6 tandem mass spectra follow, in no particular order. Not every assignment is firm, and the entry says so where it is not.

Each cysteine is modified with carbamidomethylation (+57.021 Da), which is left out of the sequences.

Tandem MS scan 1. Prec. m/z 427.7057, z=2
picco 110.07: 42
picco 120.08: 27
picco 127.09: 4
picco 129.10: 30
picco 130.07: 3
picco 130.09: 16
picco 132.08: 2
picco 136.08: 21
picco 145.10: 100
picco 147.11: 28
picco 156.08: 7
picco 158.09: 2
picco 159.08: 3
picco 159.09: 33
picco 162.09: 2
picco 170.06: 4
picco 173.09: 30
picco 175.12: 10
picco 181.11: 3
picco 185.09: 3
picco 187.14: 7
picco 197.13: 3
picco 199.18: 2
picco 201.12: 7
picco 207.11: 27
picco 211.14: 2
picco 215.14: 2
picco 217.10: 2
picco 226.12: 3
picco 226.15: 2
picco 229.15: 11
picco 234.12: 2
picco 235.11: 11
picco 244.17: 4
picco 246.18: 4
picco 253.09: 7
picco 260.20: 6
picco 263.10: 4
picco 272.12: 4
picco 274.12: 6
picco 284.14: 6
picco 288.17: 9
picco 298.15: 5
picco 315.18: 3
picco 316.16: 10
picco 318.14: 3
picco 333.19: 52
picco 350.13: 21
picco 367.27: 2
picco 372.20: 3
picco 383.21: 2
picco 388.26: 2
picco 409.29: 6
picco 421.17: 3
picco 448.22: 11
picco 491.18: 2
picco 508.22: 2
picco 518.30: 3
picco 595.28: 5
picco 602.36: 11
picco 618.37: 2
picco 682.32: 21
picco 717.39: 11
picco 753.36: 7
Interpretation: TASFDWK
Conf.: 98%
Chemical formula: C40H55N9O12
Bond coverage: 6 of 6
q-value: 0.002
Interpreted peaks: 147.11 (y1), 333.19 (y2), 448.22 (y3), 595.28 (y4), 682.32 (y5), 753.36 (y6), 173.09 (b2), 129.10 (y1-H2O), 130.09 (y1-NH3), 315.18 (y2-H2O), 316.16 (y2-NH3), 145.10 (a2), 159.08 (internal AS), 207.11 (internal SF-CO), 217.10 (internal SF-H2O), 235.11 (internal SF), 263.10 (internal FD), 350.13 (internal SFD), 421.17 (internal ASFD), 120.08 (F immonium), 159.09 (W immonium)

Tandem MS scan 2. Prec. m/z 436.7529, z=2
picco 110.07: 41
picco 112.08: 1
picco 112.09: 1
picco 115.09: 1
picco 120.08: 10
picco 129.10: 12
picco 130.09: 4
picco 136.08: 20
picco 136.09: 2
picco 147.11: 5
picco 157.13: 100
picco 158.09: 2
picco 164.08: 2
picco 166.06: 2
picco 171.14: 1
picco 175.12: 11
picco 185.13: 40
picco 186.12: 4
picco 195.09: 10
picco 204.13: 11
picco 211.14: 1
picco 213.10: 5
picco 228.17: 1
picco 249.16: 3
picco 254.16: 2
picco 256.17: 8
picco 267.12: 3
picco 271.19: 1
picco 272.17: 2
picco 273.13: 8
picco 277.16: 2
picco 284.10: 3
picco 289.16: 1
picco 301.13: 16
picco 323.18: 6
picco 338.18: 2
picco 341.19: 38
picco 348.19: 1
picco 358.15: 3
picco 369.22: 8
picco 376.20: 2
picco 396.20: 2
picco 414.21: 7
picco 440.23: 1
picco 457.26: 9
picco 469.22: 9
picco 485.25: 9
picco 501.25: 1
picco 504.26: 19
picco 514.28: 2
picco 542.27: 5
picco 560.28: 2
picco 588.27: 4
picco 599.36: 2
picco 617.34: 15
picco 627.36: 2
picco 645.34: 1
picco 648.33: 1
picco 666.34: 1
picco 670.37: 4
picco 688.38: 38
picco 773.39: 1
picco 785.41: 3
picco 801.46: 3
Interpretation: ALALYHGK
Conf.: 99%
Chemical formula: C41H65N11O10
Bond coverage: 7 of 7
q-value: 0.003
Interpreted peaks: 147.11 (y1), 204.13 (y2), 341.19 (y3), 504.26 (y4), 617.34 (y5), 688.38 (y6), 801.46 (y7), 185.13 (b2), 256.17 (b3), 129.10 (y1-H2O), 130.09 (y1-NH3), 186.12 (y2-H2O), 323.18 (y3-H2O), 157.13 (a2), 228.17 (a3), 195.09 (internal HG), 273.13 (internal YH-CO), 301.13 (internal YH), 348.19 (internal ALY), 358.15 (internal YHG), 414.21 (internal LYH), 485.25 (internal ALYH), 110.07 (H immonium), 136.08 (Y immonium)

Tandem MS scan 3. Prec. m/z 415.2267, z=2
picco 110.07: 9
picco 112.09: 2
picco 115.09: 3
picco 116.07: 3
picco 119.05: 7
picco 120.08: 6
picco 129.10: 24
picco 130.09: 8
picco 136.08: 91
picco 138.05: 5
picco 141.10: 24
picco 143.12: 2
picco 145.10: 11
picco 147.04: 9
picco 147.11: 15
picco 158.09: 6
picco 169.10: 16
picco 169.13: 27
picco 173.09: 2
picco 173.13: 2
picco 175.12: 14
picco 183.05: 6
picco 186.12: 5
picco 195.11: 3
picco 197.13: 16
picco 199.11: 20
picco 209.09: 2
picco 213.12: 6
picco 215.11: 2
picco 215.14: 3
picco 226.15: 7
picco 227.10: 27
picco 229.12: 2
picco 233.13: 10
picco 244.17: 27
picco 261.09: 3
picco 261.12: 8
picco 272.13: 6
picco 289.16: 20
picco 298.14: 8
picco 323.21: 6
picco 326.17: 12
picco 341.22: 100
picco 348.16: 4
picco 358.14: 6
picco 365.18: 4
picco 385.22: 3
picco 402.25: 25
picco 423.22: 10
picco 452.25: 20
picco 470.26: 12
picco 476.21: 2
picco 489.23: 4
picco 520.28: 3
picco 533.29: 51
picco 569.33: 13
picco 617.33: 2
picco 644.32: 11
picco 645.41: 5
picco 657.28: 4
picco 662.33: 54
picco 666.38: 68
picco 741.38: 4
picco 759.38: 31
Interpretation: YPVEPPK
Conf.: 98%
Chemical formula: C40H60N8O11
Bond coverage: 6 of 6
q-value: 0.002
Interpreted peaks: 147.11 (y1), 244.17 (y2), 341.22 (y3), 470.26 (y4), 569.33 (y5), 666.38 (y6), 261.12 (b2), 489.23 (b4), 129.10 (y1-H2O), 130.09 (y1-NH3), 226.15 (y2-H2O), 323.21 (y3-H2O), 452.25 (y4-H2O), 233.13 (a2), 169.13 (internal PV-CO), 195.11 (internal PP), 197.13 (internal PV), 199.11 (internal EP-CO), 209.09 (internal EP-H2O), 227.10 (internal EP), 229.12 (internal VE), 326.17 (internal PVE), 423.22 (internal PVEP), 520.28 (internal PVEPP), 136.08 (Y immonium)

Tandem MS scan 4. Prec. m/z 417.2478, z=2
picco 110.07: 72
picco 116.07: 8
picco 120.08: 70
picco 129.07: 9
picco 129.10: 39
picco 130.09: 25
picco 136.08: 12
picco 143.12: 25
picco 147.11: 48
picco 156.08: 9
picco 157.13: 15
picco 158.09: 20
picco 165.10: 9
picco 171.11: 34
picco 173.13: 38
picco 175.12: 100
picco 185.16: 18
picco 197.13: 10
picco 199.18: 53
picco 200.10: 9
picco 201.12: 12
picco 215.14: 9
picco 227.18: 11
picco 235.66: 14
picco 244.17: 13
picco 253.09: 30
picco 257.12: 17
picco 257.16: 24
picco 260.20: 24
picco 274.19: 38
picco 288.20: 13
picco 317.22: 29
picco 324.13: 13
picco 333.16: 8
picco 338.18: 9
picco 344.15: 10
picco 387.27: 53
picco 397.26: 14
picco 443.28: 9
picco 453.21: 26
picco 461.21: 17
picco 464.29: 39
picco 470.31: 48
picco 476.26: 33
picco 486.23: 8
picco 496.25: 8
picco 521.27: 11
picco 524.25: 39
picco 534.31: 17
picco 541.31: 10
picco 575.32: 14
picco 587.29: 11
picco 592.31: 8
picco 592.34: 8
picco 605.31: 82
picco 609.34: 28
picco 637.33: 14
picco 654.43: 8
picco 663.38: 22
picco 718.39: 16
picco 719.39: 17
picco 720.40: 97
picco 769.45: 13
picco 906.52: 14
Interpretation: LGAQFGIK
Conf.: 99%
Chemical formula: C39H64N10O10
Bond coverage: 7 of 7
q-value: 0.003
Interpreted peaks: 147.11 (y1), 260.20 (y2), 317.22 (y3), 464.29 (y4), 592.34 (y5), 663.38 (y6), 720.40 (y7), 171.11 (b2), 129.10 (y1-H2O), 130.09 (y1-NH3), 575.32 (y5-NH3), 143.12 (a2), 257.12 (internal GAQ), 333.16 (internal QFG), 120.08 (F immonium)

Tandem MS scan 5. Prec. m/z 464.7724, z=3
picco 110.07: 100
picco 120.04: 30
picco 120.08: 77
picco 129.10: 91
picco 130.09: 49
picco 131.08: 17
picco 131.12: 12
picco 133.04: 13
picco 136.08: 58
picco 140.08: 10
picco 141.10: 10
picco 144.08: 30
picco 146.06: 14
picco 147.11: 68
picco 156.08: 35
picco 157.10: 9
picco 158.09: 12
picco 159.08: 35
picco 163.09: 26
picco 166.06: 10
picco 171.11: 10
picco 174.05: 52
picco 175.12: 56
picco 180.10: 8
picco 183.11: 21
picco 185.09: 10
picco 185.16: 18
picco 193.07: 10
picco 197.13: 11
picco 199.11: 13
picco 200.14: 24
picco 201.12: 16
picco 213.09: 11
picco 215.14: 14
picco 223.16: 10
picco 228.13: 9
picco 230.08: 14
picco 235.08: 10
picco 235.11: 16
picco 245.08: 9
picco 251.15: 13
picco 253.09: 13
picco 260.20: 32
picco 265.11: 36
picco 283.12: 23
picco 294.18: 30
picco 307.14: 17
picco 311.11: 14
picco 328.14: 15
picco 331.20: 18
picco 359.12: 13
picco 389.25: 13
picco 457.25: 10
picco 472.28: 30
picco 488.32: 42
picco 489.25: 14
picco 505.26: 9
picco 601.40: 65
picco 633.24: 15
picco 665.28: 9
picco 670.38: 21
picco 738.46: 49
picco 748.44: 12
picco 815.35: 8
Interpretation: none found

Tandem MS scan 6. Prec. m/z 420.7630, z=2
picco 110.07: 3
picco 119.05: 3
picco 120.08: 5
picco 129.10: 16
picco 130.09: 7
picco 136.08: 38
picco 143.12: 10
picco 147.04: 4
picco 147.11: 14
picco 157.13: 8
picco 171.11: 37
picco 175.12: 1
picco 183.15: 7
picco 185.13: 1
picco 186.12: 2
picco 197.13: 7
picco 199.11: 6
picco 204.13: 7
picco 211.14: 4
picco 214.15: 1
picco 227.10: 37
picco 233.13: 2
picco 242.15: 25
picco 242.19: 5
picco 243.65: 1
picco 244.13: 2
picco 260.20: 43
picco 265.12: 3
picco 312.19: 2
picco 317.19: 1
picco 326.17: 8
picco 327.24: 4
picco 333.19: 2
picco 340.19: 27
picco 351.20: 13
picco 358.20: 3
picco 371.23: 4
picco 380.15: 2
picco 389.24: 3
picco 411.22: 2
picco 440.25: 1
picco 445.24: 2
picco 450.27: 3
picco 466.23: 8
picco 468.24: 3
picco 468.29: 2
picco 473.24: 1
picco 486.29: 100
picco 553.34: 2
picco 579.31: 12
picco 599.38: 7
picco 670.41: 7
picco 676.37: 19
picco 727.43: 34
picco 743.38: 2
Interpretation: LGAIPELK
Conf.: 98%
Chemical formula: C39H69N9O11
Bond coverage: 7 of 7
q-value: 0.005
Interpreted peaks: 147.11 (y1), 260.20 (y2), 389.24 (y3), 486.29 (y4), 243.65 (y4(2+)), 599.38 (y5), 670.41 (y6), 727.43 (y7), 171.11 (b2), 242.15 (b3), 129.10 (y1-H2O), 130.09 (y1-NH3), 242.19 (y2-H2O), 371.23 (y3-H2O), 143.12 (a2), 214.15 (a3), 157.13 (internal AI-CO), 183.15 (internal IP-CO), 185.13 (internal AI), 199.11 (internal PE-CO), 211.14 (internal IP), 227.10 (internal PE), 340.19 (internal IPE), 411.22 (internal AIPE)

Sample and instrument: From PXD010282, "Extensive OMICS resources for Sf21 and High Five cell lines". Organisms in this study: Spodoptera frugiperda and Trichoplusia ni. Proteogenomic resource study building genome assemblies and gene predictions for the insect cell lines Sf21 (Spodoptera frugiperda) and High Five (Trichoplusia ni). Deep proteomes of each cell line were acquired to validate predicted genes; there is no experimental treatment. Cleaved with trypsin. Note that fragments of known charge are reported as if singly charged.